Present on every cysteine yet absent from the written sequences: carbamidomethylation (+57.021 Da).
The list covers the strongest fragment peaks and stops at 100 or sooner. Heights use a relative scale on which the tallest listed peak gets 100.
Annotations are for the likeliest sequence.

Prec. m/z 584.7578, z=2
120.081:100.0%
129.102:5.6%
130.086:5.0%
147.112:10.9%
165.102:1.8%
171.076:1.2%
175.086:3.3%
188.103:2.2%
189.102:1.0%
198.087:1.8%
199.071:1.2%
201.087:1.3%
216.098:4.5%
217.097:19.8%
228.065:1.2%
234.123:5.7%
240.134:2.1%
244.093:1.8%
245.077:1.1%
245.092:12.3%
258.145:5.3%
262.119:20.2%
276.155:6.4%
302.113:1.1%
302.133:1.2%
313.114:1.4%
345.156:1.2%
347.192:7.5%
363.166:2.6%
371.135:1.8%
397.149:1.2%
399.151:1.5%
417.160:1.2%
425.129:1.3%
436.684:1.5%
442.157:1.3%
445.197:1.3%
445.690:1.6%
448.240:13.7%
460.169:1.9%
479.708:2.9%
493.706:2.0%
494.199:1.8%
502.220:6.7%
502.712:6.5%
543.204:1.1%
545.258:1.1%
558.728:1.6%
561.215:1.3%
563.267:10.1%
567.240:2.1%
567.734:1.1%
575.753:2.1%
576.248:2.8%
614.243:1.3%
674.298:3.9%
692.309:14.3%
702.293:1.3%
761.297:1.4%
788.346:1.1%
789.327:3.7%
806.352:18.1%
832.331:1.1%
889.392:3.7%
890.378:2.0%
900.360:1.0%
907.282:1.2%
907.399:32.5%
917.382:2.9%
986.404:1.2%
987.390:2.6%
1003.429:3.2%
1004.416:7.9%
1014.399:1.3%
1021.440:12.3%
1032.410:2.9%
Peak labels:
y1 147.11
y2 276.16
y3 347.19
y4 448.24
y5 563.27
y6 692.31
y7 806.35
y8 907.40
y9 1021.44
b2 262.12
b3 363.17
y1-H2O 129.10
y1-NH3 130.09
y2-H2O 258.15
y5-H2O 545.26
y6-H2O 674.30
y7-H2O 788.35
y7-NH3 789.33
y8-H2O 889.39
y8-NH3 890.38
y8-H2O²⁺ 445.20
y8-NH3²⁺ 445.69
y9-H2O 1003.43
y9-NH3 1004.42
y9-H2O²⁺ 502.22
y9-NH3²⁺ 502.71
b2-NH3 245.09
b3-H2O 345.16
a2 234.12
precursor-H2O²⁺ 575.75
precursor-NH3²⁺ 576.25
internal-NT-CO 188.10
internal-NT-H2O 198.09
internal-AE 201.09
internal-NT 216.10
internal-NE 244.09
internal-ED 245.08
internal-TAE 302.13
internal-EDTA 417.16
internal-TNED 460.17
F immonium 120.08
Call: FNTNEDTAEK (firm, 99%)
Calculated mass: 1167.5044 Da
Precursor error: -2.9 ppm
Matched intensity: 82%
Bonds covered: 9 of 9
Order taken from the database: none

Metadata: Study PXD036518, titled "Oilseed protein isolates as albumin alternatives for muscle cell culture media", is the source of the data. Conditions of this sample: organism: Glycine max; material: soybean protein isolate; extract: alkaline extraction, acid precipitation, soluble at pH 7.2, ultrafiltration 3 kDa. The protease here was trypsin. Instrument = Orbitrap Exploris 480; fragmentation = HCD.